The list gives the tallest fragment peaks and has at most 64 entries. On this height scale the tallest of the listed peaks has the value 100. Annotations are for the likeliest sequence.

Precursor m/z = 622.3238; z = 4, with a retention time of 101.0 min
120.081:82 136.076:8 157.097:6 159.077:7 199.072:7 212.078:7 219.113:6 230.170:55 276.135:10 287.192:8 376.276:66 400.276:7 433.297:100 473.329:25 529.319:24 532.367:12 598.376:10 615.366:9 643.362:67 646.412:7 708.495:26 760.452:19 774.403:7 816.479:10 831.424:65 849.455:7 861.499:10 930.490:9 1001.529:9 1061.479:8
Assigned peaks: 376.28 = y1; 433.30 = y2; 532.37 = y3; 646.41 = y4; 760.45 = y6; 861.50 = y7; 287.19 = b1; 400.28 = b2; 529.32 = b3; 643.36 = b4; 774.40 = b5; 831.42 = b6; 930.49 = b7; 1001.53 = b8; 615.37 = a4; 157.10 = GV internal; 159.08 = TG internal; 219.11 = AF internal; 276.14 = FQ internal; 120.08 = immonium F; 230.17 = whole tag
Suggested sequence: [TMT6plex]-GLENMGVAFQSMMTGGNVGK[TMT6plex] (99%)
Monoisotopic mass: 2485.2533 Da
Share of listed intensity explained: 84%
Species: Mus musculus
Observed mass: 2485.266 Da
Order not fixed by the main ion series: F9-M13

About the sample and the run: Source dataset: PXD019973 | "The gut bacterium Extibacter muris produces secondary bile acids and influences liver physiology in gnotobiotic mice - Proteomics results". Organism: Mus musculus. Sample details: material: liver. Digestion protease: trypsin. The peptides were measured on Q Exactive HF.